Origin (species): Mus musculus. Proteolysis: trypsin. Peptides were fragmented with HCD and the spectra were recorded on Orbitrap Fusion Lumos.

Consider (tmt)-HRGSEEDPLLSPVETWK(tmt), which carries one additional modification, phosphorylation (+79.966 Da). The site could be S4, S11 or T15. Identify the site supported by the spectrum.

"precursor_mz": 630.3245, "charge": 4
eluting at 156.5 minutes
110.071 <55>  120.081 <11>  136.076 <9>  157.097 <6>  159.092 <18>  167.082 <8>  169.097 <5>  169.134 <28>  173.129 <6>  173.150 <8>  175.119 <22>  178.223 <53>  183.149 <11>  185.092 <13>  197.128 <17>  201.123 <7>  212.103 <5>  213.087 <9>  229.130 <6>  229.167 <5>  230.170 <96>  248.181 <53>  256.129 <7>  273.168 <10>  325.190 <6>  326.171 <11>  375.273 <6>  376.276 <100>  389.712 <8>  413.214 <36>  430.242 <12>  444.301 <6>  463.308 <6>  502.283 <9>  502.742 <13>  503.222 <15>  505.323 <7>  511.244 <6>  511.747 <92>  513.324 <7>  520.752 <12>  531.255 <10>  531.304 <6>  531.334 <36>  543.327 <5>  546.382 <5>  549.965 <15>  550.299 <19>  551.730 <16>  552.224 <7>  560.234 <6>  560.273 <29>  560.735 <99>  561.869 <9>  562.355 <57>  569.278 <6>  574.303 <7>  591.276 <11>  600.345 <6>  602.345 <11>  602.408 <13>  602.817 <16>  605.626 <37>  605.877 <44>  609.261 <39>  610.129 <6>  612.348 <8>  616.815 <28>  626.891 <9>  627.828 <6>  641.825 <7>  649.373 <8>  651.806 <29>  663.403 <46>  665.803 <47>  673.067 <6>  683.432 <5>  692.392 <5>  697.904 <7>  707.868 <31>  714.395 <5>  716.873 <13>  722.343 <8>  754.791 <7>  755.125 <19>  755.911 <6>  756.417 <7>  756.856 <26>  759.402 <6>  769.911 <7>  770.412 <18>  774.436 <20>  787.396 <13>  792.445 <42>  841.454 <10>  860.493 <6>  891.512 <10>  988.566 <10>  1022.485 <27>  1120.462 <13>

The site that agrees with b7^2 at 560.735, b8^2 at 609.261 and b9^2 at 665.803 is S4 and not S11. Take b7^2 at 560.735, y3 at 663.403 and b9^2 at 665.803: this evidence fits S4 and not T15. The modification lies on S4, hence (tmt)-HRGS(ph)EEDPLLSPVETWK(tmt).

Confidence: 0.99
Peak assignments: {"y1 +K(tmt)": 376.276, "y2 +W": 562.355, "y3 +T": 663.403, "y4 +E": 792.445, "y5 +V": 891.512, "y6 +P": 988.566, "b6^2": 503.222, "b7 +D": 1120.462, "b7^2": 560.735, "b8^2 +P": 609.261, "b9^2 +L": 665.803, "b10^2 +L": 722.343, "y2-17^2": 273.168, "y4-18": 774.436, "b2-18": 505.323, "b4-98": 649.373, "b4-98^2": 325.190, "b5-98^2": 389.712, "b7-98": 1022.485, "b7-98^2": 511.747, "b7-18^2": 551.730, "b7-17^2": 552.224, "b8-98^2": 560.273, "b9-98^2": 616.815, "b11-98^2": 716.873, "b11-18^2": 756.856, "internal SP-28": 157.097, "internal SP-18": 167.082, "internal PV-28": 169.134, "internal LS-28": 173.129, "internal SP": 185.092, "internal PV": 197.128, "internal LS": 201.123, "internal DP": 213.087, "internal DPL": 326.171, "imm(H)": 110.071, "imm(W)": 159.092, "tag ion": 230.170}